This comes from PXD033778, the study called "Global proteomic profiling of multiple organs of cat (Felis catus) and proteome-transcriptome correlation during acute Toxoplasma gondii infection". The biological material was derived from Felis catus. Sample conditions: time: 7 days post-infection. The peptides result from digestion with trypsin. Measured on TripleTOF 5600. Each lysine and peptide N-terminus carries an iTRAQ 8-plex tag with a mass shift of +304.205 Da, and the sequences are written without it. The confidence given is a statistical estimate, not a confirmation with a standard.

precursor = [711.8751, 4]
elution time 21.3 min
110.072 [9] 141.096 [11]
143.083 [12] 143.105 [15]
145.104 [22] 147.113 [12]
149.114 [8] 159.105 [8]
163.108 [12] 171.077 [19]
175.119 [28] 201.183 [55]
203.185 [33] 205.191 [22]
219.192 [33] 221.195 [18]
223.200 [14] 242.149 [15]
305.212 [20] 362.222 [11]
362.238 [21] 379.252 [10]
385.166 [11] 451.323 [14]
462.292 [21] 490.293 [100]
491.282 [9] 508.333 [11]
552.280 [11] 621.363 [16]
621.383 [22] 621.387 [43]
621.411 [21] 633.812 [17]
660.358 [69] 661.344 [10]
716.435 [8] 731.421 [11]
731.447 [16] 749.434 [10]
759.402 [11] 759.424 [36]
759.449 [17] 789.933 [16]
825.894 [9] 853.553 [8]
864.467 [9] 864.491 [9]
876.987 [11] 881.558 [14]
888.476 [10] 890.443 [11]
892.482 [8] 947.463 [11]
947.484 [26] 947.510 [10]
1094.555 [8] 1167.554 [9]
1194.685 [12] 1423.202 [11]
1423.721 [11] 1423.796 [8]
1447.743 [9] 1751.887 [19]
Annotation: 175.119: y(1) +R; 1167.554: y(10); 633.812: y(11)++ +V; 825.894: y(15)++; 881.558: b(3) +KGS; 1194.685: b(6) +PES; 789.933: b(10)++; 305.212: intact tag
Call: KGSPESPATDVFGSTEEGERR (highly likely)
Formula: C106[13C]14H194N34[15N]2O43
Calculated monoisotopic mass: 2843.4511 Da
Precursor mass error: +7.1 ppm
Share of listed intensity explained: 11%
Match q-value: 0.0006
From protein: PCI domain-containing protein (PSMD12, A0ABI8A307)
Organism: Felis catus
Measured neutral mass: 2843.471 Da